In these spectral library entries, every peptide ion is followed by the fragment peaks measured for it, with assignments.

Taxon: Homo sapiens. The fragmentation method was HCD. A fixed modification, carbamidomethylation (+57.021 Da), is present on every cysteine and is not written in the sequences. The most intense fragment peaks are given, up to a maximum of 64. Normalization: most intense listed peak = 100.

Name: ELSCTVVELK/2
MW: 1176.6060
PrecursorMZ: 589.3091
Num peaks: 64
102.06 10 a1
105.07 14
110.07 7
120.08 16
129.07 6
129.10 17 y1-H2O
130.07 3
130.09 11 y1-NH3
133.04 14 Imm-C(cam)
136.08 7
139.05 3
141.07 5
147.11 26 y1
170.12 4
171.08 5
171.15 4
173.13 4 internal LS-CO
175.12 4
197.13 36
199.18 11
201.12 8 internal LS
213.03 5
215.14 100 a2
220.07 5 internal SC-CO
225.12 16 b2-H2O
229.12 6 internal VE
243.13 15 b2
248.07 11 internal SC
258.11 5
260.20 32 y2
284.16 4
311.17 6
312.15 17 b3-H2O
329.18 4
331.11 6 internal SCT-H2O
335.71 4 y6-H2O²⁺
343.14 3 internal LSC-H2O
349.12 5 internal SCT
361.15 5 internal LSC
363.17 5
370.22 5
371.23 20 y3-H2O
389.24 20 y3
413.74 5
424.73 7 y7²⁺
429.24 6 internal TVVE
430.18 8
448.19 5 internal SCTV
464.21 11
482.23 6
488.31 39 y4
510.19 5
547.25 3
555.22 4
573.24 3 b5-H2O
587.38 25 y5
654.29 5
657.86 6
676.30 4
688.42 51 y6
739.43 3
848.45 23 y7
917.48 4 y8-H2O
935.49 71 y8
Estimated probability: 0.99